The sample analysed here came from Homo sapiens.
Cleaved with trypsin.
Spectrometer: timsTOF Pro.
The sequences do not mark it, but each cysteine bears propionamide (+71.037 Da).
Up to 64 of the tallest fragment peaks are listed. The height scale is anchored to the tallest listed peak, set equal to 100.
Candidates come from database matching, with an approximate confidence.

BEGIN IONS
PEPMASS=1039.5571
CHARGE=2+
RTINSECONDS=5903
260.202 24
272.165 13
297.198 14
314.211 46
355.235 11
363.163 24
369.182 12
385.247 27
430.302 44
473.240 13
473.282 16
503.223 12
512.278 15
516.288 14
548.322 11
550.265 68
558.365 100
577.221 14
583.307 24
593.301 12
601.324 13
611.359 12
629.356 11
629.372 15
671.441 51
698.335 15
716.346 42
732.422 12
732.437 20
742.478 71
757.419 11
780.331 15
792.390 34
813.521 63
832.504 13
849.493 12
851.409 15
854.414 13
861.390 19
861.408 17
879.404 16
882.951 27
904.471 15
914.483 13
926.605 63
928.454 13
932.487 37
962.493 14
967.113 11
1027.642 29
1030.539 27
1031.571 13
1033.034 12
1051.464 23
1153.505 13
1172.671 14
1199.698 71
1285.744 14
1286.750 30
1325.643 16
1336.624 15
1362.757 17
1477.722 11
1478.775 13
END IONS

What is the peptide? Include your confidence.
TLVASEDYGDTLAAIQGLLK, probability 99%

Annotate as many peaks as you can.
430.302 = y(4), 558.365 = y(5), 671.441 = y(6), 742.478 = y(7), 813.521 = y(8), 926.605 = y(9), 1027.642 = y(10), 1199.698 = y(12), 1362.757 = y(13), 882.951 = y(17)^2, 932.487 = y(18)^2, 314.211 = b(3), 385.247 = b(4), 601.324 = b(6), 716.346 = b(7), 879.404 = b(8), 1051.464 = b(10), 1336.624 = b(13), 583.307 = b(6)-H2O, 698.335 = b(7)-H2O, 861.390 = b(8)-H2O, 851.409 = a(8), 1030.539 = precursor-H2O^2

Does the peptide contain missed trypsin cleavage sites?
Count: 0.

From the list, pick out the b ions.
b3, b4, b6, b7, b8, b10 and b13.